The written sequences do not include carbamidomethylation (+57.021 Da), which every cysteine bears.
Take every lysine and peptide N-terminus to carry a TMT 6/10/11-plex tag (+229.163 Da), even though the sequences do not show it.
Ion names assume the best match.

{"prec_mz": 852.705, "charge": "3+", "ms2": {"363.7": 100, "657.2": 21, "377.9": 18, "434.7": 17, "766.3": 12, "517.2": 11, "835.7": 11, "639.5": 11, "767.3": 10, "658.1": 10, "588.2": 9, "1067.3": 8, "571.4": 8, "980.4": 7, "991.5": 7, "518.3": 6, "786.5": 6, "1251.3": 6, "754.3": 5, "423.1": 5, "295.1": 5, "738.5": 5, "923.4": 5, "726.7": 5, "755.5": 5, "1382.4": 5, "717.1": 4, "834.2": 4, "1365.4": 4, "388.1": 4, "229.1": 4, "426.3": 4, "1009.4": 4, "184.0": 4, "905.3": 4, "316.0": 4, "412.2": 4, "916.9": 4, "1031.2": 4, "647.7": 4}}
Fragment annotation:
mz,ion
423.1,y3 +TFR
766.3,y6 +PVF
1251.3,y11
1365.4,y12 +N
388.1,b2 +GT
517.2,b3 +E
588.2,b4 +A
1067.3,b18++
1009.4,y9-H3PO4
657.2,b5-H3PO4
754.3,b6-H3PO4
834.2,b6-H2O
647.7,b11-H3PO4++
377.9,b6-H3PO4++ or b5++
658.1,b5-H3PO4 iso1
Top candidate: GTEAS(ph)PPQNNSGSSS(ph)PVFTFR
Estimated confidence: 0.80
Could also be: GTEAS(ph)PPQNNSGSS(ph)SPVFTFR, 0.05; GTEAS(ph)PPQNNSGS(ph)SSPVFTFR, 0.05
Source protein: Calmodulin-regulated spectrin-associated protein 3 (CAMSAP3, Q9P1Y5)
Organism: Homo sapiens
Measured neutral mass: 2555.093 Da

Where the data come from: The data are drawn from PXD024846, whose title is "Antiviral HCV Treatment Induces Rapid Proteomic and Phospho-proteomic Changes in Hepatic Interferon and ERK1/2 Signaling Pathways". Origin (species): Homo sapiens. Which instrument? Orbitrap Fusion. The fragment scans are low resolution (about ±0.5 m/z).